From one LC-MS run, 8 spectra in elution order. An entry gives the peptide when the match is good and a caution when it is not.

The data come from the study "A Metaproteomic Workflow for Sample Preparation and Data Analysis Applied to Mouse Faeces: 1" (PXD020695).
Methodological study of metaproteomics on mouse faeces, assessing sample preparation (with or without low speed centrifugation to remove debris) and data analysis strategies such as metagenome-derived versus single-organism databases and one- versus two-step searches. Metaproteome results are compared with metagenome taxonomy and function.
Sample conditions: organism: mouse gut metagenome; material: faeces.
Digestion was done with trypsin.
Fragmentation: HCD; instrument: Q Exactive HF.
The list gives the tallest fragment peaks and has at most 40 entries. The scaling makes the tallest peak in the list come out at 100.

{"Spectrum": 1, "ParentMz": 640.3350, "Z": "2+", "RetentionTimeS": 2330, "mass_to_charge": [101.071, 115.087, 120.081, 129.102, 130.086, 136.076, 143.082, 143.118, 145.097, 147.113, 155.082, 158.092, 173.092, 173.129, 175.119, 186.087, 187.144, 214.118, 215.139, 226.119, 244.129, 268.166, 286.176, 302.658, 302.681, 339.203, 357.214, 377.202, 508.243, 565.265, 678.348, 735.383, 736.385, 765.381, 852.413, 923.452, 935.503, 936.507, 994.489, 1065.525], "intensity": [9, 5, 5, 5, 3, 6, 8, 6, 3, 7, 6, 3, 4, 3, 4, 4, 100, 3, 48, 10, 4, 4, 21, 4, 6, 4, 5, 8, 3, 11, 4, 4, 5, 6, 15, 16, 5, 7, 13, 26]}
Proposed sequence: TLAAASSLGM[Oxidation]AE[Methyl]K, 90%
PTMs: oxidation on M10 and methylation on E12; Neutral mass: 1278.655 Da
Matched peaks: 115.09 internal AA-CO, 129.10 y1-H2O, 130.09 y1-NH3, 143.08 internal AA, 147.11 y1, 187.14 a2, 214.12 internal AAA, 215.14 b2, 268.17 b3-H2O, 286.18 b3, 339.20 b4-H2O, 357.21 b4, 508.24 y4, 565.27 y5, 678.35 y6, 765.38 y7, 852.41 y8, 923.45 y9, 994.49 y10, 1065.53 y11

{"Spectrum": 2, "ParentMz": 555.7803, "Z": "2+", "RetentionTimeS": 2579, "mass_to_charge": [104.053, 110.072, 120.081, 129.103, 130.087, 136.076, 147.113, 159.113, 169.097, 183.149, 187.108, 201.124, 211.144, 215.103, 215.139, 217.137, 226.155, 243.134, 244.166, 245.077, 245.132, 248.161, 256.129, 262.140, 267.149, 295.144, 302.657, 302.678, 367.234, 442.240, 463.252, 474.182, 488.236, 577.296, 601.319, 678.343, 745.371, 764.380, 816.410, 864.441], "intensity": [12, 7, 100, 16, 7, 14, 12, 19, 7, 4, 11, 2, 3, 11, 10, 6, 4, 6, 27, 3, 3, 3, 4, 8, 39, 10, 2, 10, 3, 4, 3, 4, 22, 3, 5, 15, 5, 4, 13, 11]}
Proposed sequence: not identified
Neutral mass: 1109.546 Da

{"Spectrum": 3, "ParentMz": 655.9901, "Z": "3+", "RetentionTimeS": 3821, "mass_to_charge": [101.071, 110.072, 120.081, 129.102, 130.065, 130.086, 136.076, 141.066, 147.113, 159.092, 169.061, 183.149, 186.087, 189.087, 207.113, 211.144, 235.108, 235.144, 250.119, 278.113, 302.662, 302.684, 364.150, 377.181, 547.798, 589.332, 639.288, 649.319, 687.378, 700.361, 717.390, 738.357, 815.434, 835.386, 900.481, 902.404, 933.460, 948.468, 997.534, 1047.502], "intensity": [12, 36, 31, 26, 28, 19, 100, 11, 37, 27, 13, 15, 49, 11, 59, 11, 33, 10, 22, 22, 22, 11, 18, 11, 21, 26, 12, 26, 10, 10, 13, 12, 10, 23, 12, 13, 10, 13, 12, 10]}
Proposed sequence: ANLGNWVYNDTQANSAVK isolated at M+1, 90%
PTMs: none; Neutral mass: 1964.948 Da (M+1 peak)
Matched peaks: 101.07 imm(Q), 129.10 y1-H2O, 130.09 y1-NH3, 136.08 imm(Y), 147.11 y1, 159.09 imm(W), 169.06 b2-NH3, 186.09 b2, 377.18 internal VYN, 589.33 y6, 639.29 b6-NH3, 700.36 y7-NH3, 717.39 y7, 738.36 b7-NH3, 933.46 y9, 1047.50 y10

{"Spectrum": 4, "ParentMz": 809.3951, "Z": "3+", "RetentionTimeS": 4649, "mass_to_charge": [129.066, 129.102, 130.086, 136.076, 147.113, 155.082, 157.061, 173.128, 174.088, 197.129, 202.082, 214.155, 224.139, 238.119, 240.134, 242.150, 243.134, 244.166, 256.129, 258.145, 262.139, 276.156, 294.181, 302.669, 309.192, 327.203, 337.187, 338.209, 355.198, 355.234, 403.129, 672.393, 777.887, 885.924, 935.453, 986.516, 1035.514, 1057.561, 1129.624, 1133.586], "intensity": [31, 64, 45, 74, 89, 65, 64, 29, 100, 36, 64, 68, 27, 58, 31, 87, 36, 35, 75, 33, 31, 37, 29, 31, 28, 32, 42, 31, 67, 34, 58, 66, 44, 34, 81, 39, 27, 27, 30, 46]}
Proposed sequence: NSPGTVVTDMPVYRGEEFGLEK isolated at M+1, 85%; N[Deamidated]SPGTVVTDMPVYRGEEFGLEK, 5%
PTMs: none; Neutral mass: 2425.163 Da (M+1 peak)
Matched peaks (top candidate): 129.10 y1-H2O, 130.09 y1-NH3, 136.08 imm(Y), 147.11 y1, 174.09 a2, 202.08 b2, 238.12 internal PGT-H2O, 256.13 internal PGT, 258.15 y2-H2O, 276.16 y2, 355.20 internal PGTV, 777.89 y13 2+, 885.92 y15 2+, 935.45 y16 2+, 1035.51 y18 2+

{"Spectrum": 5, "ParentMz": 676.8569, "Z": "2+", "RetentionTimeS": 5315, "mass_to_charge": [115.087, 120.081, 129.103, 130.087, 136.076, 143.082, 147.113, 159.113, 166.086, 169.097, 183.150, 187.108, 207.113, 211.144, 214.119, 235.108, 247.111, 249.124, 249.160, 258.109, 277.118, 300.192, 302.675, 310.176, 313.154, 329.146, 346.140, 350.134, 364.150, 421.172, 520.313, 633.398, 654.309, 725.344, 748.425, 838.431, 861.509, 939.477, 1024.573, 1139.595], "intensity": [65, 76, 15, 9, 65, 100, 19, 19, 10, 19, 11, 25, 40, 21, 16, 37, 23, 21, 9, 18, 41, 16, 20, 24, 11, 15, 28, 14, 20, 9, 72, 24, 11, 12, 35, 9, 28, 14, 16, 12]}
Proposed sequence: AAAN[Deamidated]YLDLPLYK, 99%
PTMs: deamidation on N4; Neutral mass: 1351.699 Da
Matched peaks: 115.09 a2, 129.10 y1-H2O, 130.09 y1-NH3, 136.08 imm(Y), 143.08 b2, 147.11 y1, 183.15 internal LP-CO, 211.14 internal LP, 214.12 b3, 258.11 internal AAN[Deamidated], 310.18 y2, 329.15 b4, 350.13 internal AN[Deamidated]Y, 421.17 internal AAN[Deamidated]Y, 520.31 y4, 633.40 y5, 748.43 y6, 861.51 y7, 1024.57 y8, 1139.60 y9

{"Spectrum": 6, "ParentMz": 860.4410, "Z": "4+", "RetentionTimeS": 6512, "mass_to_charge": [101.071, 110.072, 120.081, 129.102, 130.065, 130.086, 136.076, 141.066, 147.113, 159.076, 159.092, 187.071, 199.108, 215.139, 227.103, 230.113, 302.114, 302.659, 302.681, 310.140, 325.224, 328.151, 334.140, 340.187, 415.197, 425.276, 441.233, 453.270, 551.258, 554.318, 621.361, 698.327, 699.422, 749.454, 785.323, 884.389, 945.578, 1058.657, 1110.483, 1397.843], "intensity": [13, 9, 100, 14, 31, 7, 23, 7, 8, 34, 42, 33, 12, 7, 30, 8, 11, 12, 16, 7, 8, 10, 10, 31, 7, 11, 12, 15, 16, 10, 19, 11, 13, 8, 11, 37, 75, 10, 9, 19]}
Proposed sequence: DAFGEQHVPETQGEDWLTPELIPVKPIYTK isolated at M+1, 90%
PTMs: none; Neutral mass: 3437.735 Da (M+1 peak)
Matched peaks: 101.07 imm(Q), 110.07 imm(H), 120.08 imm(F), 129.10 y1-H2O, 130.09 y1-NH3, 136.08 imm(Y), 147.11 y1, 159.08 a2, 159.09 imm(W), 187.07 b2, 199.11 internal TP, 215.14 internal LT, 227.10 internal PE, 230.11 internal TQ, 302.11 internal DW, 310.14 internal PET-H2O, 325.22 internal PVK, 328.15 internal PET, 334.14 b3, 340.19 internal PEL, 415.20 internal DWL, 441.23 internal LTPE, 453.27 internal PELI, 621.36 y5, 699.42 y12 2+, 749.45 y6, 785.32 b7, 884.39 b8, 945.58 y8, 1058.66 y9, 1110.48 b10, 1397.84 y12

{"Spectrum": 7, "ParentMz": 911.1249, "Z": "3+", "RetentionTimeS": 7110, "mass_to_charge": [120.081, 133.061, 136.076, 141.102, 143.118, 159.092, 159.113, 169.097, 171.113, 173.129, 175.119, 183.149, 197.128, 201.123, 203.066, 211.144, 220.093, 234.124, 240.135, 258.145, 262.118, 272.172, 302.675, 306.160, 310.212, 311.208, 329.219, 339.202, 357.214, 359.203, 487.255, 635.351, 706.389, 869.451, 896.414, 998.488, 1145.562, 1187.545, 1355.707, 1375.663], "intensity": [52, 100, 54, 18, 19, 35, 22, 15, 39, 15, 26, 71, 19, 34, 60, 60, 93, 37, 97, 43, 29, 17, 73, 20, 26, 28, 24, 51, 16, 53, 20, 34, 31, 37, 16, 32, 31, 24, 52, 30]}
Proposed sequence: NFITAHAGYETVAPLFEYAYISPR isolated at M+1, 90%
PTMs: none; Neutral mass: 2730.353 Da (M+1 peak)
Matched peaks: 120.08 imm(F), 136.08 imm(Y), 175.12 y1, 234.12 a2, 262.12 b2, 272.17 y2, 359.20 y3, 487.26 internal PLFE, 635.35 y5, 706.39 y6, 869.45 y7, 998.49 y8, 1145.56 y9, 1187.55 b11-H2O, 1355.71 y11, 1375.66 b13

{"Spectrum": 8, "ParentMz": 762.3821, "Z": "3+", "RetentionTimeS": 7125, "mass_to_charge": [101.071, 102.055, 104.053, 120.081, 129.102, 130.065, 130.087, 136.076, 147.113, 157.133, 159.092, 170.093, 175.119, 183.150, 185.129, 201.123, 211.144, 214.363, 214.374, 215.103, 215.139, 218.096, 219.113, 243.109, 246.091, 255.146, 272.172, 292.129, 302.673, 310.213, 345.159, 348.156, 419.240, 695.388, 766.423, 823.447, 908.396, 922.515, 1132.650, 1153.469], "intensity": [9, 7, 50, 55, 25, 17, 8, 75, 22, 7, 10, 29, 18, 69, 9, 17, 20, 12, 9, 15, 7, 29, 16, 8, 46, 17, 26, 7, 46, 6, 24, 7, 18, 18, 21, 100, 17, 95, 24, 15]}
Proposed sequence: NMVNQGTYNNP[Oxidation]LVGAYLFPR isolated at M+1, 90%; NM[Oxidation]VNQGTYNNPLVGAYLFPR isolated at M+1, 5%
PTMs: oxidation on P11; Neutral mass: 2284.124 Da (M+1 peak)
Matched peaks (top candidate): 101.07 imm(Q), 104.05 imm(M), 120.08 imm(F), 136.08 imm(Y), 175.12 y1, 218.10 a2, 243.11 internal NQ, 246.09 b2, 255.15 y2-NH3, 272.17 y2, 292.13 internal GAY, 345.16 b3, 419.24 y3, 695.39 y5, 766.42 y6, 823.45 y7, 908.40 b8, 922.52 y8